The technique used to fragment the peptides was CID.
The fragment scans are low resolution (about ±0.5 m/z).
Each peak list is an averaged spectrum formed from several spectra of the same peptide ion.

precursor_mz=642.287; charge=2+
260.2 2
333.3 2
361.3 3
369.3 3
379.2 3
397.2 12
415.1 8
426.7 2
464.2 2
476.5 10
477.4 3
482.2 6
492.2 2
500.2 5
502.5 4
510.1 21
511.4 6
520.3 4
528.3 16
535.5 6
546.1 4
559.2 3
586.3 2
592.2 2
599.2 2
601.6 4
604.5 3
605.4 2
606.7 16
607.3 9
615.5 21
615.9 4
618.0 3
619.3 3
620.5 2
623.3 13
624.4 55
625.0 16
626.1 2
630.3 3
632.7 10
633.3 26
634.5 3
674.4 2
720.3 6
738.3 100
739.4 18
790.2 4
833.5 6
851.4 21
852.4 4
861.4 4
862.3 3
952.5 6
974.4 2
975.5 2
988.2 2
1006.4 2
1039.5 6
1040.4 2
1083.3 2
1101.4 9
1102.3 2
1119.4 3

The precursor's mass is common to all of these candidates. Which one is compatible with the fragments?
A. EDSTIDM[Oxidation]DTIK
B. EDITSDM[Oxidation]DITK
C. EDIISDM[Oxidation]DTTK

Pick A, EDSTIDM[Oxidation]DTIK. Matching b and y ions: 12 for A, 9 for B and 3 for C.

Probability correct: 99%
Peak labels:
mz,ion
738.3,y6
851.4,y7
739.4,y6 M+1
528.3,b5-H2O
623.3,y5
415.1,b4-H2O
1039.5,y9
952.5,y8
833.5,y7-H2O
720.3,y6-H2O
520.3,y9^2+
852.4,y7 M+1
790.2,b7-H2O
1119.4,b10-H2O
361.3,y3
1006.4,b9-H2O
1040.4,y9 M+1
260.2,y2